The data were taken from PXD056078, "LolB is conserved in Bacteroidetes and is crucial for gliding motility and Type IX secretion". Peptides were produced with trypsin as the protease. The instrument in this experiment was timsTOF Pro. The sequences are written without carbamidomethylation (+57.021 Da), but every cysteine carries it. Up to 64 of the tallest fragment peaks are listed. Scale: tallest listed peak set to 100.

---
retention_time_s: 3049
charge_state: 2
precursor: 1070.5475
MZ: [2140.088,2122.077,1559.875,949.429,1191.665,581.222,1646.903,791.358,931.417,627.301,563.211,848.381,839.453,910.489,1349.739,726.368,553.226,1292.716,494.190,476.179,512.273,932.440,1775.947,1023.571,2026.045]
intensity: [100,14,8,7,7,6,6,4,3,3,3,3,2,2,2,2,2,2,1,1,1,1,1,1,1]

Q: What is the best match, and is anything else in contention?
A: GGYSESPLGTPALALVDTYTK
Assignment confidence: 99%

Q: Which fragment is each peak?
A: [(476.179, "b5-H2O"), (494.190, "b5"), (512.273, "y4"), (553.226, "a6"), (563.211, "b6-H2O"), (581.222, "b6"), (627.301, "y5"), (726.368, "y6"), (791.358, "b8"), (839.453, "y7"), (848.381, "b9"), (910.489, "y8"), (931.417, "b10-H2O"), (949.429, "b10"), (1023.571, "y9"), (1191.665, "y11"), (1292.716, "y12"), (1349.739, "y13"), (1559.875, "y15"), (1646.903, "y16"), (1775.947, "y17"), (2026.045, "y19"), (2140.088, "parent")]

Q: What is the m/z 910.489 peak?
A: For m/z 910.489, the assignment is y8: the last 8 residues (ALVDTYTK), charge 1+.

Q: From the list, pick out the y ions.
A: y4, y5, y6, y7, y8, y9, y11, y12, y13, y15, y16, y17 and y19.

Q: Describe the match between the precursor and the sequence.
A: Calculated m/z: 1070.5441; error: +3.2 ppm.

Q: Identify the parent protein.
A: SusC-like TonB-dependent receptor (Fjoh_0403, A5FMY7), residues 696 to 716.